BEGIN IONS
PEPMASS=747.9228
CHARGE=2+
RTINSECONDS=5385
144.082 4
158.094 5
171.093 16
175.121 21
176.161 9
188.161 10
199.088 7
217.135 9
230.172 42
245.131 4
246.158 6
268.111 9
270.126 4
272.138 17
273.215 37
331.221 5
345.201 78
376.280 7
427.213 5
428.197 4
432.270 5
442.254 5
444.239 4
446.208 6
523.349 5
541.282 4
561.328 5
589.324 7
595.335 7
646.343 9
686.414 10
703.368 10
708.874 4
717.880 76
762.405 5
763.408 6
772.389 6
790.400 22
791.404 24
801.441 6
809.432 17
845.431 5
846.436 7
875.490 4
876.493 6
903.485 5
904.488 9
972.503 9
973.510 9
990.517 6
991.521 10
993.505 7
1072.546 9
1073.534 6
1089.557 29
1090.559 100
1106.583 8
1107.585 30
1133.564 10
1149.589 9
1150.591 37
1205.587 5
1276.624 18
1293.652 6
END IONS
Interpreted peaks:
y1	376.280
y2	523.349
y3	686.414
y4	801.441
b1	331.221
b2	432.270
b3	595.335
b5	809.432
b6	972.503
whole tag	230.172
b6 isotope	973.510
Assignment: [+229.1629]-TTYVDYFK[+229.1629]
Certainty: 0.90
Next best: none
Modifications: a TMT 6/10/11-plex tag on the N-terminus and a TMT 6/10/11-plex tag on K8
Calculated monoisotopic mass: 1493.8172 Da
Error: +9.3 ppm
Share of listed intensity explained: 14%
Bonds covered: 7 of 7
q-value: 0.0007
Protein: GerMN domain-containing protein (Dhaf_0896, B8FY72)
Protein positions: 72-79
Protein's organism: Desulfitobacterium hafniense

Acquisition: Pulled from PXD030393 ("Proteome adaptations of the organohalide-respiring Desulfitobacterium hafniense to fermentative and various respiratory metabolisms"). The sample derives from Desulfitobacterium hafniense DCB-2. The proteins had been digested by trypsin. Acquired on Orbitrap Fusion Lumos with HCD.